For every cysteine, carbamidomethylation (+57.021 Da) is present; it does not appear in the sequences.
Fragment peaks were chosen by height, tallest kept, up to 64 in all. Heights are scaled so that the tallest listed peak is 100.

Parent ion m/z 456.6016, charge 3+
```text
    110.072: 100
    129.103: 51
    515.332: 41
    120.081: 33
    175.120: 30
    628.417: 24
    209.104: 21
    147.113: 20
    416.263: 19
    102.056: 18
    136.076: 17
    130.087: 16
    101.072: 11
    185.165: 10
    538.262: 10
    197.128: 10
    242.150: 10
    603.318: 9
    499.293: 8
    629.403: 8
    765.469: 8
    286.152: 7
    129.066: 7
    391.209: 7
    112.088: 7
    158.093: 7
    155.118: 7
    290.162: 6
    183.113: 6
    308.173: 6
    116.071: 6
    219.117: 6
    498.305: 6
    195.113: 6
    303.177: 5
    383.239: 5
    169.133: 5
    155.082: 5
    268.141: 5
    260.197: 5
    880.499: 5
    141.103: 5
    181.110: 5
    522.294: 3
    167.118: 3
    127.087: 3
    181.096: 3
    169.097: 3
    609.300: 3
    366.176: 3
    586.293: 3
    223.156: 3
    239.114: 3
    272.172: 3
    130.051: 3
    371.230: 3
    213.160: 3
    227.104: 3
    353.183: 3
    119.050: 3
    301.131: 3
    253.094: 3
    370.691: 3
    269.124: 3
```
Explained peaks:
101.072 immonium Q
110.072 immonium H
112.088 immonium R-NH3
158.093 y1-NH3
175.120 y1
185.165 internal-VL-CO
213.160 internal-VL
242.150 internal-IQ
253.094 internal-DH
286.152 y2-NH3
303.177 y2
366.176 internal-LDH
370.691 b6²⁺
383.239 y6²⁺
416.263 y3
498.305 y4-NH3
515.332 y4
586.293 b5-NH3
603.318 b5
628.417 y5
765.469 y6
880.499 y7
Candidates:
  KM[Oxidation]VLDHLVIQR, very strong, 99%
Molecular formula: C60H106N18O16S
Calculated monoisotopic mass: 1366.7755 Da
Backbone bonds with an ion: 7 of 10
Measured neutral mass: 1366.783 Da
Order not shown by the fragments: K1-L4

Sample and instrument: Species of origin: Homo sapiens. Conditions of this sample: strain: HUVEC (primary human umbilical vein endothelial cells); material: endothelial cells; treatment: interleukin 1-beta; extract: nuclear protein fraction; method: label-free DDA, Q Exactive. The proteins underwent trypsin digestion. The experiment used HCD for fragmentation.